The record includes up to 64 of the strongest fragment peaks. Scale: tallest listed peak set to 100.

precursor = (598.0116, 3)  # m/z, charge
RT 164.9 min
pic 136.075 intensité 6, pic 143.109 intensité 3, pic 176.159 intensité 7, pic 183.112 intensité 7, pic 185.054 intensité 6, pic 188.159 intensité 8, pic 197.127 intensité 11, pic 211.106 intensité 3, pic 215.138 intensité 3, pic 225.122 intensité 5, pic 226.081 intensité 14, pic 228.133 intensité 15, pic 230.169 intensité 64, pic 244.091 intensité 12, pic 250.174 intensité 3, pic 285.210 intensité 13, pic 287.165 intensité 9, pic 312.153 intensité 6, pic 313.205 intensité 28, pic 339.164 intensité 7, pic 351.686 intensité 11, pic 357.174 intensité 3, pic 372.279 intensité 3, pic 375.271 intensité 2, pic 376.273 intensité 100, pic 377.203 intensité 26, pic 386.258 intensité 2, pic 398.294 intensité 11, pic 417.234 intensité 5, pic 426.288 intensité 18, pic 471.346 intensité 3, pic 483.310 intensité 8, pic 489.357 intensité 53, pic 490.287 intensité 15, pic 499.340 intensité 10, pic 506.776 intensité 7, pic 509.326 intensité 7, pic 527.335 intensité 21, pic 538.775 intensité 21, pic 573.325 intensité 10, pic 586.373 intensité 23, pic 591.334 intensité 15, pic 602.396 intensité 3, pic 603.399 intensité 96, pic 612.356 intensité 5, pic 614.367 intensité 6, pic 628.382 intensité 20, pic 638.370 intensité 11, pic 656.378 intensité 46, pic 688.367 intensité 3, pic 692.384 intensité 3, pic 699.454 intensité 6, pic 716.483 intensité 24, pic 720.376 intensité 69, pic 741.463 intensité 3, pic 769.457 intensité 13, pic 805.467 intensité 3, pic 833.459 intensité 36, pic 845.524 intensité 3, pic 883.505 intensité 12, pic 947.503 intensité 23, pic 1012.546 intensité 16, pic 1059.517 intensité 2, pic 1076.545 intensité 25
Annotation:
| m/z | ion |
|---|---|
| 376.27 | y1 |
| 603.40 | y3 |
| 720.38 | b4 |
| 230.17 | whole tag |
| 489.36 | y2 |
| 656.38 | b4-CH4SO |
| 833.46 | b5 |
| 377.20 | b1 |
| 1076.55 | b7 |
| 716.48 | y4 |
| 586.37 | y3-NH3 |
| 947.50 | b6 |
| 527.34 | b3-CH4SO |
| 426.29 | b2-CH4SO |
| 1012.55 | b7-CH4SO |
| 591.33 | b3 |
| 490.29 | b2 |
| 228.13 | int LN |
| 226.08 | int NE-H2O |
| 769.46 | b5-CH4SO |
| 244.09 | int NE |
| 883.51 | b6-CH4SO |
| 197.13 | int LT-H2O |
| 573.33 | b3-H2O |
| 339.16 | int ELN-H2O |
| 699.45 | y4-NH3 |
| 845.52 | y5 |
| 215.14 | int LT |
| 357.17 | int ELN |
| 805.47 | a5 |
| 692.38 | a4 |
| 471.35 | y2-H2O |
| 1059.52 | b7-NH3 |
Sequence: [TMT6plex]-M[Oxidation]LTELNELNLK[TMT6plex] (confidence 0.99)
Modifications: a TMT 6/10/11-plex tag on the N-terminus, oxidation on M1 and a TMT 6/10/11-plex tag on K11; Calculated monoisotopic mass: 1791.0218 Da; Precursor mass error: -4.9 ppm; Bond coverage: 10 of 10; Observed mass: 1791.013 Da

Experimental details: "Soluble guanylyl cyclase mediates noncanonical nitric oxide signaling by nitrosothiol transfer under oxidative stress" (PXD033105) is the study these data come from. Species listed for the study: Mus musculus and Rattus norvegicus. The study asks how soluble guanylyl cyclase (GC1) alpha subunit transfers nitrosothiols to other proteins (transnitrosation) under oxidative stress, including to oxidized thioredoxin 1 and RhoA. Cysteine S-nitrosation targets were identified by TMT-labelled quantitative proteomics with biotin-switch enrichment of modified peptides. Proteins were subjected to digestion with trypsin. The mass spectrometer used for acquisition was Q Exactive HF.